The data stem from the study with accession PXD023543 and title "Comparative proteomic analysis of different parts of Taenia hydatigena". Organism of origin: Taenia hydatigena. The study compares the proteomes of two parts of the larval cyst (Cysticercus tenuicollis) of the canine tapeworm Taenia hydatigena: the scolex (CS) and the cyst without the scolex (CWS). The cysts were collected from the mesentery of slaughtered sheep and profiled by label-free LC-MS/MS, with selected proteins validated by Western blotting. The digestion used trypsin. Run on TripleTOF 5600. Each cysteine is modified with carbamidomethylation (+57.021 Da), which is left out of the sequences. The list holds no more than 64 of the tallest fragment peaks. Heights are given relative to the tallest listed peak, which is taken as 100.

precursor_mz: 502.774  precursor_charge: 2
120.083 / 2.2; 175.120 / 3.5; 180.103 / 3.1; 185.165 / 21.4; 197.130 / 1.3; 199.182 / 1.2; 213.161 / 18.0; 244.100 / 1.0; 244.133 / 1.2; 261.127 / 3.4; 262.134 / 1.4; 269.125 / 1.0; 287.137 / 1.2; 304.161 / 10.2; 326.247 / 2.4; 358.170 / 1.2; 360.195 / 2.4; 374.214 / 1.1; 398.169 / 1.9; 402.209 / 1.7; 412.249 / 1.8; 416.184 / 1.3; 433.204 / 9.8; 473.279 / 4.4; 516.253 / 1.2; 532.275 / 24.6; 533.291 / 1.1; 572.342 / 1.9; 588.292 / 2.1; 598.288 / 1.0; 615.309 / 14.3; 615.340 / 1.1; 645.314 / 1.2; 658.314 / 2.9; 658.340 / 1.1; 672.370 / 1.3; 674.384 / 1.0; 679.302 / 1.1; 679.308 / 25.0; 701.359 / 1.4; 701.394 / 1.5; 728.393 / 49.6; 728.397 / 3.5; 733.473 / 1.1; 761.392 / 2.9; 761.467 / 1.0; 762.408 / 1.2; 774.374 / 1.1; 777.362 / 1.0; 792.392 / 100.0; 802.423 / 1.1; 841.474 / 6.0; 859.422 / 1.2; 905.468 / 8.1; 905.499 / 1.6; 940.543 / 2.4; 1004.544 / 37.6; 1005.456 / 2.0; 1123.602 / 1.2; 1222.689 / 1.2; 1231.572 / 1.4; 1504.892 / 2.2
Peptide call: VILM(ox)VEER
Est. probability: 0.99
Close rivals: none found
Modifications: oxidation on M4
Chemical formula: C43H77N11O14S
Calculated mass: 1003.5372 Da
Cleavages seen: 7 of 7
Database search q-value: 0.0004
Residues the ladder does not order: none
Peak labels: 175.120 is y1+; 185.165 is a2+; 213.161 is b2+; 261.127 is int. LM(ox); 287.137 is y2-NH3+; 304.161 is y2+; 326.247 is b3+; 360.195 is int. LM(ox)V; 416.184 is y3-NH3+; 433.204 is y3+; 473.279 is b4+; 532.275 is y4+; 572.342 is b5+; 615.309 is y5-CH4SO+; 679.308 is y5+; 701.394 is b6+; 728.393 is y6-CH4SO+; 774.374 is y6-H2O+; 792.392 is y6+; 841.474 is y7-CH4SO+; 905.468 is y7+; 1004.544 is prec+